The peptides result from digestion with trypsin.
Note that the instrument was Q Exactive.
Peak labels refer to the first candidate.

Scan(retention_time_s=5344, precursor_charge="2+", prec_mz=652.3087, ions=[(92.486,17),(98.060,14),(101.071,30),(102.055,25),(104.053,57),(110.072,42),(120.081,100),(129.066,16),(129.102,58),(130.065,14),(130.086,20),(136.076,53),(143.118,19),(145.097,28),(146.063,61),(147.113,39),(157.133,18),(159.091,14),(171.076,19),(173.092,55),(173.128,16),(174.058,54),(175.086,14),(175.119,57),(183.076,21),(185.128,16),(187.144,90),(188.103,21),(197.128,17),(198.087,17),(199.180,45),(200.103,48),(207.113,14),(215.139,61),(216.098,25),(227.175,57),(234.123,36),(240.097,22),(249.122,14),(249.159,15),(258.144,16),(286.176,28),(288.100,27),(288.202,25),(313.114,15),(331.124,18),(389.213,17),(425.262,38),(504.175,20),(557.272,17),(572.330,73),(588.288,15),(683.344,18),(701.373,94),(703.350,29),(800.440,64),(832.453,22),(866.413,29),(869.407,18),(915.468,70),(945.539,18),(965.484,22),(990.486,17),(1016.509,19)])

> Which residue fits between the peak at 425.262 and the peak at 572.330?
The gap is 147.068, which matches phenylalanine (F), residue mass 147.068.

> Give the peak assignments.
imm. F	120.08
y5	701.37
y4	572.33
y7	915.47
y6	800.44
a1	146.06
y1	175.12
imm. M	104.05
b1	174.06
imm. H	110.07
y3	425.26
b2	288.10
y2	288.20
imm. E	102.06
b4	504.18
y8	1016.51
NTD internal	331.12
y9-NH3^2	557.27
NTD-H2O internal	313.11

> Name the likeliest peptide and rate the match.
1) [+42.0106]-MNTDVEFHIR (near certain, 99%)

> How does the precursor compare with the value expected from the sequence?
That is an error of +0.1 ppm, since the calculated m/z is 652.3086.